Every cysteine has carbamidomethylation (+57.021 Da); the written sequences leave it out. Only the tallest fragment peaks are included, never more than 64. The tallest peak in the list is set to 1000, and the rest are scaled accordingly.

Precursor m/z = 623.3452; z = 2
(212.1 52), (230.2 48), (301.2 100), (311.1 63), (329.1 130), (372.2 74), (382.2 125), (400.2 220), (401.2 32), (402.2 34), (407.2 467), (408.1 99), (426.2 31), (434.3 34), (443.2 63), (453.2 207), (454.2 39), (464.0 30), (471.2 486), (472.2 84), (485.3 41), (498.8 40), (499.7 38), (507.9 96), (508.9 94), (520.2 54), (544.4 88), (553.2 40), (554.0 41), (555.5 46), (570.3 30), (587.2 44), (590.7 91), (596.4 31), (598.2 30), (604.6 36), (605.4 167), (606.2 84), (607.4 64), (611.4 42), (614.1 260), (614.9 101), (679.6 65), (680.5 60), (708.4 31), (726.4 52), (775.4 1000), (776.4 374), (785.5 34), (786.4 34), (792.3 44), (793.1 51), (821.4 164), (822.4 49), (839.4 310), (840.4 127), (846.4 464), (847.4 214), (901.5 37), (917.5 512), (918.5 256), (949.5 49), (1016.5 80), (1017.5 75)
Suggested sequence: ASAVAAPASIPYK (prob. 0.99)
PTMs: none
Formula: C57H92N14O17
Matched intensity: 75%
Cleavages seen: 7 of 12
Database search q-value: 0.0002
Protein match: Large ribosomal subunit protein uL4c (CHLRE_11g479500v5, Q84U22)
Organism: Chlamydomonas reinhardtii
Precursor neutral mass: 1244.676 Da
Residues whose order the peaks leave open: A1-S2, P7-S9, P11-K13
Peak labels: 775.4 y7; 917.5 y9; 471.2 b6; 407.2 y3; 846.4 y8; 776.4 y7 M+1; 839.4 b10; 614.1 prec-H2O^2; 400.2 b5; 847.4 y8 M+1; 453.2 b6-H2O; 821.4 b10-H2O; 329.1 b4; 840.4 b10 M+1; 382.2 b5-H2O; 301.2 a4; 408.1 y3 M+1; 544.4 y11^2; 472.2 b6 M+1; 1016.5 y10; 372.2 a5; 443.2 a6; 311.1 b4-H2O; 520.2 y4; 212.1 b3-H2O; 726.4 b9; 822.4 b10-H2O M+1; 611.4 a8; 454.2 b6-H2O M+1; 401.2 b5 M+1; 708.4 b9-H2O

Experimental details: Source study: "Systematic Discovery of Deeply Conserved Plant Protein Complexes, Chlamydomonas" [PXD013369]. Derived from Chlamydomonas reinhardtii. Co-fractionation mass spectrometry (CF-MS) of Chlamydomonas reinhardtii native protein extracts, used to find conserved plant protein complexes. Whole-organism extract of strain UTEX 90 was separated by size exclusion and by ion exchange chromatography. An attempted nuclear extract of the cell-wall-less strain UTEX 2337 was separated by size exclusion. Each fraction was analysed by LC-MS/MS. Sample details: run type: fraction series; strain: UTEX 2337 (cell wall-less); material: whole cells; extract: nuclear extract (CelLytic PN kit); method: size exclusion fractionation (BioSep-SEC-s4000), Orbitrap Fusion; fraction: 14. Digestion enzyme: trypsin. The fragment scans are low resolution (about ±0.5 m/z).